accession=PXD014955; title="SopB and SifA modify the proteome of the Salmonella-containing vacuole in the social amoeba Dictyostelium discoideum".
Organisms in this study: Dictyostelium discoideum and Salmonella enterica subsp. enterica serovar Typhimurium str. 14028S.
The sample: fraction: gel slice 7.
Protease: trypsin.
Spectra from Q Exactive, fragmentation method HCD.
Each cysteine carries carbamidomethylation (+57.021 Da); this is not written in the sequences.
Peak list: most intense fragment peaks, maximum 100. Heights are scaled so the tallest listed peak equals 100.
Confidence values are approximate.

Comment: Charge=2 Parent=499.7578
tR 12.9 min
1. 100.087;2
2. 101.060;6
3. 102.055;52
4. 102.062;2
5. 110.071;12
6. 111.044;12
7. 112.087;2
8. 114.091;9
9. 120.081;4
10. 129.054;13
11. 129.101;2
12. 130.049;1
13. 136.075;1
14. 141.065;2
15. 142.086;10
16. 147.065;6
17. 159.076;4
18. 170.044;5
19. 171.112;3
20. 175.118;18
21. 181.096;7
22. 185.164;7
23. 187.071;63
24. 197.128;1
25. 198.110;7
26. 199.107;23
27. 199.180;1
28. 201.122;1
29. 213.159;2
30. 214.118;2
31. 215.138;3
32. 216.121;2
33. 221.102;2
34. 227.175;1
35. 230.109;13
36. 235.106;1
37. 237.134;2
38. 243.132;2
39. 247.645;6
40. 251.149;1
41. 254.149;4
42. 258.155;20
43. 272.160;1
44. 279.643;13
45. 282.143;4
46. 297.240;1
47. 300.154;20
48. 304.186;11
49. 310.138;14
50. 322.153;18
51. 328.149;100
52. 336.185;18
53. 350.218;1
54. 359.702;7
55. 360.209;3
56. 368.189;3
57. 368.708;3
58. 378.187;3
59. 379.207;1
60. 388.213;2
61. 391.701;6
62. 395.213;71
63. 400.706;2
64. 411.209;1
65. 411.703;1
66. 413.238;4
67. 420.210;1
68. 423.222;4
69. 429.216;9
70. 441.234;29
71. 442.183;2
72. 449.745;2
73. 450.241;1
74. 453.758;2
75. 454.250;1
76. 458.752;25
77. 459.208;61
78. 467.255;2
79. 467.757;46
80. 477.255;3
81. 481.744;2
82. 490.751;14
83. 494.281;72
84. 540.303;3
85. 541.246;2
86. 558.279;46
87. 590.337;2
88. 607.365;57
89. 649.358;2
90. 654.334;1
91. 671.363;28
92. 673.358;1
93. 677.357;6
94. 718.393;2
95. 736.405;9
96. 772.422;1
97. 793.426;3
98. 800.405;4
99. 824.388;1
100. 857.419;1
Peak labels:
mz,ion
102.055,immonium E
110.071,immonium H
112.087,immonium R-NH3
114.091,a1
142.086,b1
159.076,internal-GE-CO
171.112,a2
175.118,y1
181.096,b2-H2O
185.164,internal-LV-CO
187.071,internal-GE
199.107,b2
213.159,internal-LV
215.138,internal-EL-CO
237.134,internal-VH
243.132,internal-EL
247.645,y4-CH4SO(2+)
258.155,y2-CH4SO
279.643,y4(2+)
300.154,a3
304.186,y5-CH4SO(2+)
310.138,b3-H2O
322.153,y2
328.149,b3
336.185,y5(2+)
350.218,internal-LVH
368.708,y6-CH4SO(2+)
391.701,y6-H2O(2+)
395.213,y3-CH4SO
400.706,y6(2+)
413.238,a4
420.210,y7-H2O(2+)
423.222,b4-H2O
429.216,y7(2+)
441.234,b4
442.183,y3-NH3
459.208,y3
467.757,precursor-CH4SO(2+)
490.751,precursor-H2O(2+)
494.281,y4-CH4SO
540.303,b5
558.279,y4
607.365,y5-CH4SO
654.334,y5-NH3
671.363,y5
677.357,b6
736.405,y6-CH4SO
793.426,y7-CH4SO
800.405,y6
824.388,b7
857.419,y7
Plausible peptides:
1. [Formyl]-LGELVHM[Oxidation]R 0.90
PTMs: formylation on the N-terminus and oxidation on M7
Monoisotopic mass: 997.5015 Da
Mass error: -0.5 ppm
Cleavages seen: 7 of 7
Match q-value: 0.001
Protein: Large ribosomal subunit protein eL8 (rpl7a, Q54ZD1)
Residues: 209-216
Measured neutral mass: 997.501 Da
Order not shown by the fragments: none